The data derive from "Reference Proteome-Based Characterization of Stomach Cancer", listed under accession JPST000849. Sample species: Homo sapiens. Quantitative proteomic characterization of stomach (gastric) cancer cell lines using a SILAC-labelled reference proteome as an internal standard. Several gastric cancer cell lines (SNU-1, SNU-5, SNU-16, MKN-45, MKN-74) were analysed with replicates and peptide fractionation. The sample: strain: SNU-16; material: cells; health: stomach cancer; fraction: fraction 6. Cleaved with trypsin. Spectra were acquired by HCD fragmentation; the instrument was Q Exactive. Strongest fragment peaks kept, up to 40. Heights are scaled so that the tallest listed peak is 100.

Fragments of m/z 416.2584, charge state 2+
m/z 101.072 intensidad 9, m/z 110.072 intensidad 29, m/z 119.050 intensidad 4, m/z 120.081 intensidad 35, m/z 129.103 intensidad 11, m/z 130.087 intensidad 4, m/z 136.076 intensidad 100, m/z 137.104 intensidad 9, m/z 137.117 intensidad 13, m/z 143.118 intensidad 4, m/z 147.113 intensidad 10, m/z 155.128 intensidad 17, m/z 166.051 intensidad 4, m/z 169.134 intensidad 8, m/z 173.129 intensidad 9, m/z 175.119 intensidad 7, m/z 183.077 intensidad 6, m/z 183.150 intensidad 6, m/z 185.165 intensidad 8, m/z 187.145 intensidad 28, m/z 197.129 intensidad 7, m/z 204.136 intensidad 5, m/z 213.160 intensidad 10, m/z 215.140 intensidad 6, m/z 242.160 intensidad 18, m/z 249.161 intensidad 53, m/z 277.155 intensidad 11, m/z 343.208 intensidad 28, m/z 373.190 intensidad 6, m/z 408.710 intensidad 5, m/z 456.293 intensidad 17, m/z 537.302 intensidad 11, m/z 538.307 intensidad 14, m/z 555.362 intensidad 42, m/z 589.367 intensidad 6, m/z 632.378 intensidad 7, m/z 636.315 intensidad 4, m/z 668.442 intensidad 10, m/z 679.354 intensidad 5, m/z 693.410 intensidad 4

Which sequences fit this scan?
  YIVLTSK[+8.0142] (confidence 99%)

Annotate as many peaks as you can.
136.076 [immonium Y], 137.117 [y1-H2O], 155.128 [y1], 185.165 [IV-CO internal], 187.145 [LT-CO internal], 197.129 [LT-H2O internal], 213.160 [IV internal], 215.140 [LT internal], 242.160 [y2], 249.161 [a2], 277.155 [b2], 343.208 [y3], 456.293 [y4], 555.362 [y5], 668.442 [y6]

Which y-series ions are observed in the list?
y1, y2, y3, y4, y5 and y6.

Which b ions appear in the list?
b2.

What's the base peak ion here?
That peak, m/z 136.076, is immonium Y: the immonium ion of tyrosine.